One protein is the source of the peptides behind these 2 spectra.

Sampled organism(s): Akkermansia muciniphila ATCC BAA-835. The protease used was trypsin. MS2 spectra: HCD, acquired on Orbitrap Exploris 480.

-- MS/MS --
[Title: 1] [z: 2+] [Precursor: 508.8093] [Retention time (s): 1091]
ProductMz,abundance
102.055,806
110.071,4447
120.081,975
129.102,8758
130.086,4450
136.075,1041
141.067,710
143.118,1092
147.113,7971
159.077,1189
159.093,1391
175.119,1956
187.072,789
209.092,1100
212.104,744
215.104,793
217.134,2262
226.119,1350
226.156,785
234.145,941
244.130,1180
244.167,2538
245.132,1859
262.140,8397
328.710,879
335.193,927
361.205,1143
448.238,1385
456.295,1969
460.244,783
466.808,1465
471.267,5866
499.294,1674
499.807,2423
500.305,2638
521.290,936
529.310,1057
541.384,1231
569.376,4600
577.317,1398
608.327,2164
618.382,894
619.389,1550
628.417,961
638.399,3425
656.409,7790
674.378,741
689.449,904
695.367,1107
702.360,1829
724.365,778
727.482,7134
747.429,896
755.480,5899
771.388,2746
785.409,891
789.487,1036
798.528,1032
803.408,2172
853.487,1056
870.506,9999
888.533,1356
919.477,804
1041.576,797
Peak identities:
ion	m/z
y1	147.113
y2	262.140
y3	361.205
y4	448.238
b4	456.295
b5	569.376
b6	656.409
b6++	328.710
b7	755.480
b8	870.506
y1-H2O	129.102
y1-NH3	130.086
y2-H2O	244.130
b6-H2O	638.399
b8-NH3	853.487
a5	541.384
a6	628.417
a7	727.482
parent-H2O++	499.807
parent-NH3++	500.305
internal VD	215.104
What it could be:
1. RVSLLSVDK (99%)

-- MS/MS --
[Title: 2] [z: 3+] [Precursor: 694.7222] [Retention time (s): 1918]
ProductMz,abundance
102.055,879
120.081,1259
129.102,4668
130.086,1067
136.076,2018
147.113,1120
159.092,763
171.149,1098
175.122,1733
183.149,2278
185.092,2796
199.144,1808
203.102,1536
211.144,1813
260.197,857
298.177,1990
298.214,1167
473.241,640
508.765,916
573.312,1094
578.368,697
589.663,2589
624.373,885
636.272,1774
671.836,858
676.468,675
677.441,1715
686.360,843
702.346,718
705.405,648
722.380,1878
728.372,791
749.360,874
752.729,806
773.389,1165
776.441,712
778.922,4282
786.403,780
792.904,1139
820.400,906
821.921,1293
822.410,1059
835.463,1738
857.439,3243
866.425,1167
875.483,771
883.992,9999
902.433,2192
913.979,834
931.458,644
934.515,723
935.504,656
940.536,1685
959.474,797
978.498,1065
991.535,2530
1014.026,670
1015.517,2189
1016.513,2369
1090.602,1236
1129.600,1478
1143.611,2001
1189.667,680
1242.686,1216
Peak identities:
ion	m/z
y1	175.122
y5	573.312
y6	702.346
y7	773.389
y8	902.433
y9	1015.517
y10	1143.611
y11	1242.686
y13++	722.380
y14++	778.922
y15++	835.463
y16++	883.992
y16+++	589.663
y17++	940.536
b2	203.102
y16-NH3++	875.483
b2-H2O	185.092
b3-H2O	298.177
internal PILSNV	624.373
imm. E	102.055
y9 iso1	1016.513
What it could be:
1. TTLPILSNVKIEAENGQVR (99%)

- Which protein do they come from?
  Beta sliding clamp (Amuc_0816, B2UQB4).

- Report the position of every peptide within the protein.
  TTLPILSNVKIEAENGQVR (25-43), RVSLLSVDK (268-276).

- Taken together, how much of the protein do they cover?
  Coverage 8% (28/366 residues).